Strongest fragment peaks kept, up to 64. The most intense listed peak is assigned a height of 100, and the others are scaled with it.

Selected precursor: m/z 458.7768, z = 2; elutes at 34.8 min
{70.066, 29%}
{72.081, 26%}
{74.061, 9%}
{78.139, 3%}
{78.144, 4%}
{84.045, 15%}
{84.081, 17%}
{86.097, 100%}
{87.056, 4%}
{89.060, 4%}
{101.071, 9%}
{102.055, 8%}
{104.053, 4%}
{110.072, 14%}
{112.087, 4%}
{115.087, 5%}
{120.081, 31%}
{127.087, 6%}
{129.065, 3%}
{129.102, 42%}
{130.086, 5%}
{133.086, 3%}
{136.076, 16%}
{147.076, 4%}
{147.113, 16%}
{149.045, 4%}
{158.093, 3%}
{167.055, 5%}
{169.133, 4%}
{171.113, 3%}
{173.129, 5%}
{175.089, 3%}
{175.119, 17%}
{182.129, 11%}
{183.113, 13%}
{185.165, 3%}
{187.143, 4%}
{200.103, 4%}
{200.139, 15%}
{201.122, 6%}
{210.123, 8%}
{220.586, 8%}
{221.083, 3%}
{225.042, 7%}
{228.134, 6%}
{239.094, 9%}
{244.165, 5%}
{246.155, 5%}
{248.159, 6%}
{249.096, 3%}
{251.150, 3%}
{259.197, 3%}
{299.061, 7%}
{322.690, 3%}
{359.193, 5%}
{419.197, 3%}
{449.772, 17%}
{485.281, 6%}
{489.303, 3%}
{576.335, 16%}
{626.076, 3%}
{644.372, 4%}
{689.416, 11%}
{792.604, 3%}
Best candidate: QVISLQTK (99%)
PTMs: none
Formula: C40H73N11O13
Error: +0.1 ppm
Explained intensity: 52%
Source protein: DNA mismatch repair protein Msh6 (MSH6, P52701)
Residues: 889-896
Observed mass: 915.539 Da
Peaks accounted for: 72.081 imm(V), 74.061 imm(T), 84.045 imm(Q-NH3), 84.081 imm(K-NH3), 86.097 imm(L/I), 101.071 a1, 129.102 y1-H2O, 130.086 y1-NH3, 147.113 y1, 200.139 a2, 210.123 b2-H2O, 228.134 b2, 248.159 y2, 359.193 y3-NH3, 449.772 prec-H2O(2+), 489.303 y4, 576.335 y5, 689.416 y6

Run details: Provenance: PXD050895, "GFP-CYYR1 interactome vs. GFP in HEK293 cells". The biological source of the sample is Homo sapiens. Experimental condition: strain: HEK293; material: cell lysate; extract: GFP-Trap affinity pull-down. The digesting enzyme was trypsin. For these measurements the instrument was Q Exactive HF-X and fragmentation was done by HCD.